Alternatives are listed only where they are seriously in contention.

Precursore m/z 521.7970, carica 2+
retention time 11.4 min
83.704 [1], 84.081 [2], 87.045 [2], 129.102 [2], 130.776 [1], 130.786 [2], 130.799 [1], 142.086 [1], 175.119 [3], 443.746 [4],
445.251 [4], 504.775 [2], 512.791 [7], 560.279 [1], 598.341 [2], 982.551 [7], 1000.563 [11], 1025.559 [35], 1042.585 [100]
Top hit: GRLRDAAQR
How sure: 90%
Competing matches: none in contention
Elemental formula: C41H75N19O13; Calculated mass: 1041.5792 Da; Matched intensity: 62%; Bonds covered: 3 of 8; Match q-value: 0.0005; Protein match: E3 ubiquitin-protein ligase RNF213 (RNF213, Q63HN8)
Identified fragments: y1 at 175.119; y4 at 445.251; precursor-H2O^2 at 512.791; y5 at 560.279; b5 at 598.341; precursor at 1042.585

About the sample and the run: The sample was sourced from Homo sapiens. Tumor homogenized in CHAPS lysis buffer; MHC class I peptides immunoprecipitated with W6/32 antibody beads, dried; nano-LC C18 56-min gradient on Q Exactive HF, data-dependent top-20 MS/MS. Sample conditions: material: ovarian tumor tissue; clinical group: high-grade serous ovarian carcinoma; extract: MHC class I immunoprecipitated peptides (W6/32). The experiment did not involve protease digestion of the sample. Spectra were acquired on Q Exactive HF.